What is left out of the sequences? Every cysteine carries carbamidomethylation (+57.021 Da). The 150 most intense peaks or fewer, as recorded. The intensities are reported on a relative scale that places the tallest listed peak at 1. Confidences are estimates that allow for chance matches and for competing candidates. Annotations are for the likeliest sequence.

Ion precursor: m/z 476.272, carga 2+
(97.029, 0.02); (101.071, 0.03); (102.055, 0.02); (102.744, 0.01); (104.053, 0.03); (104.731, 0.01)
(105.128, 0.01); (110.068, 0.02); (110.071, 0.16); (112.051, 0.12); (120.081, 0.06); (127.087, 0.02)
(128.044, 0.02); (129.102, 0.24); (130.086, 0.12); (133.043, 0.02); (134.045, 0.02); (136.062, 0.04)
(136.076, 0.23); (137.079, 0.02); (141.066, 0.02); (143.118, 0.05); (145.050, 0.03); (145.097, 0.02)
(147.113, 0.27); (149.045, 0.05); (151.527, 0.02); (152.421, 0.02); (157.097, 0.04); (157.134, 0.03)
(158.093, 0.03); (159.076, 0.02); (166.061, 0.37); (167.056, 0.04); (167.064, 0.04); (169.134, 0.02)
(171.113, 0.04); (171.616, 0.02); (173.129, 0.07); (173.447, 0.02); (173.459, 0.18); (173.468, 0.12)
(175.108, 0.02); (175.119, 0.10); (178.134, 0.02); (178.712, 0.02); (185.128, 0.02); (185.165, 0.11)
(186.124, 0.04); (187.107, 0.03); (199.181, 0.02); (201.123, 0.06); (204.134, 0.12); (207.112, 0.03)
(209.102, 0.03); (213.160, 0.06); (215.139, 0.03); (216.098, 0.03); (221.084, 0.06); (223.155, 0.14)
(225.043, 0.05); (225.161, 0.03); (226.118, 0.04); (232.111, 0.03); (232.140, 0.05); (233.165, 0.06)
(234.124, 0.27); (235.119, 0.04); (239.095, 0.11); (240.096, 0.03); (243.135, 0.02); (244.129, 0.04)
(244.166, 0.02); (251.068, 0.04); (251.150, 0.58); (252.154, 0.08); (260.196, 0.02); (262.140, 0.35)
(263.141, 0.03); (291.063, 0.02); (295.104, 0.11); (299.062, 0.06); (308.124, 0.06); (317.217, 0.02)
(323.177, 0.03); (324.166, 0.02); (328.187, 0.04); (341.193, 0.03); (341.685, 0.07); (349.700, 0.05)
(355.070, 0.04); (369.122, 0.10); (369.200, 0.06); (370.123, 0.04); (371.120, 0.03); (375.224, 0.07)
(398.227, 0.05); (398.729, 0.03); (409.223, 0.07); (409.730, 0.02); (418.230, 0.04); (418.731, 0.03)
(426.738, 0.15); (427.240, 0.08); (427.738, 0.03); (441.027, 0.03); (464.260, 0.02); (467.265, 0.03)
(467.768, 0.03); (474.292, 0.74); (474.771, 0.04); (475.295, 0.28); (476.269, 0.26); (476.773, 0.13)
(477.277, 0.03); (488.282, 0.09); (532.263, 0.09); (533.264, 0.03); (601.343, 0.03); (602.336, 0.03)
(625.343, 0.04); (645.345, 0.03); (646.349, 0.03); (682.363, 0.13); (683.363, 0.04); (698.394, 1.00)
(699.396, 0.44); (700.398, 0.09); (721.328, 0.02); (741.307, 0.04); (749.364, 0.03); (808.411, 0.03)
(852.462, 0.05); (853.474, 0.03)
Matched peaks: 147.113 y1, 476.269 precursor^2+, 129.102 a2, 110.071 imm(H), 426.738 y9^2+, 476.773 precursor^2+ iso1, 682.363 y7, 130.086 y1-17, 204.134 y2, 488.282 y5, 427.240 y9^2+ iso1, 341.685 y7^2+, 398.227 y8^2+, 852.462 y9, 157.097 b2, 625.343 y6, 186.124 y2-18, 683.363 y7 iso1, 467.768 precursor-18^2+ iso1, 467.265 precursor-18^2+, 427.738 y9^2+ iso2, 398.729 y8^2+ iso1, 187.107 y2-17, 477.277 precursor^2+ iso2, 464.260 b5, 317.217 y3
Possible peptides: {"VGIGHGNLGK": "50%", "VGLGHGNLGK": "50%"}
Measured neutral mass: 950.529 Da

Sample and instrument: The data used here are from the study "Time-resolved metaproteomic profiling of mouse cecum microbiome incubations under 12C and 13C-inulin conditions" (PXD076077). Digestion protease: trypsin. The instrument was Orbitrap Fusion, and the fragmentation method was HCD.